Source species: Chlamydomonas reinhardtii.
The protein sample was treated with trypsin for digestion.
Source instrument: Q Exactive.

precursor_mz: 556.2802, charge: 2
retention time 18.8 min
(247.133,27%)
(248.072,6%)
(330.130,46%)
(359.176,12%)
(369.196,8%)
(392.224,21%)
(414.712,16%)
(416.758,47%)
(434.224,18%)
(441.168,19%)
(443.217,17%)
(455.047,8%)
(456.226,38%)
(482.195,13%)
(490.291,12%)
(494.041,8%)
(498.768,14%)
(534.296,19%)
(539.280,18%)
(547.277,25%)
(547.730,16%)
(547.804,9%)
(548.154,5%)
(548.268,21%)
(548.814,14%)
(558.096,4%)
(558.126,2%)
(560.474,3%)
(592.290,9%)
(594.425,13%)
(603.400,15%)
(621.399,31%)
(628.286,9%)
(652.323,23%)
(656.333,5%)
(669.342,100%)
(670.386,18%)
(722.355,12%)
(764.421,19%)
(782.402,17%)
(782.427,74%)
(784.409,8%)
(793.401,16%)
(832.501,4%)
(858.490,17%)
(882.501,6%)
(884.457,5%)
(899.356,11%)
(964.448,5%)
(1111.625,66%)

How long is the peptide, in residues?
Number of residues: 10.

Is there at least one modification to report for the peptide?
No, nothing to report.

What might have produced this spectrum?
DDVINVSGHR
ID confidence: 90%
Other possibilities: DDVLNVSGHR, probability 10%

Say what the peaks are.
369.196 -> y(3) +GHR, 456.226 -> y(4) +S, 669.342 -> y(6) +NV, 782.427 -> y(7) +I, 498.768 -> y(9)++ +DV, 330.130 -> b(3) +DDV, 443.217 -> b(4) +I, 656.333 -> b(6) +NV, 652.323 -> y(6)-NH3, 764.421 -> y(7)-H2O, 547.277 -> precursor-H2O++

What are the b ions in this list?
b3, b4 and b6.

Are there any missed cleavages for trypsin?
No, none.

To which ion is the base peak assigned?
The ion observed at m/z 669.342 is y(6). It represents the last 6 residues (NVSGHR), charge 1+.

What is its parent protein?
acetate--CoA ligase (CHLRE_01g055408v5, A8JCQ8), residues 569 to 578 (not unique: other genes encoding it, 2).